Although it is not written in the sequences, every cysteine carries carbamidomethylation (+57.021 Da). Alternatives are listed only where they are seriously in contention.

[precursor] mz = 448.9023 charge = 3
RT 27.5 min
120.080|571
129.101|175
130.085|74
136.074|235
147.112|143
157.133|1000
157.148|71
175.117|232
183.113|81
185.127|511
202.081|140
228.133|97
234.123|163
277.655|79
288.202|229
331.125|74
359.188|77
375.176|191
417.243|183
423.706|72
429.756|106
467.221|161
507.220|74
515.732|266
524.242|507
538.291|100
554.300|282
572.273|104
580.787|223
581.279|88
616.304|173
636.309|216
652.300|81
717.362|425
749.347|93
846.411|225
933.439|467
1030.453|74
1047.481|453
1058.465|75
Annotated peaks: 175.117 [y1], 288.202 [y2], 417.243 [y3], 554.300 [y4], 277.655 [y4^2], 717.362 [y5], 359.188 [y5^2], 846.411 [y6], 423.706 [y6^2], 933.439 [y7], 467.221 [y7^2], 1047.481 [y8], 524.242 [y8^2], 580.787 [y9^2], 616.304 [y10^2], 185.127 [b2], 1030.453 [y8-NH3], 515.732 [y8-NH3^2], 572.273 [y9-NH3^2], 157.133 [a2], 202.081 [int(NS)], 228.133 [int(IN)], 331.125 [int(NSE)], 136.074 [Y immonium]
Leading candidate: LAINSEYHELR
Estimated confidence: 99%
Alternative assignments: n/a
Formula: C59H93N17O19
Error: +1.3 ppm
Intensity explained: 73%
Protein match: Aminotran_5 domain-containing protein (CELE_Y71H2B.5, Q9N4F1)
Location: 575-585
Neutral mass: 1343.685 Da
Order taken from the database: none

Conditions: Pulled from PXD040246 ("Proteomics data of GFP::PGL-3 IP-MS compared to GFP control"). Species sampled: Caenorhabditis elegans. Sample conditions: material: embryos; treatment: heat stress (26 °C); extract: GFP-Trap immunoprecipitation. The peptides result from digestion with trypsin. Instrument = Orbitrap Exploris 480; fragmentation = HCD.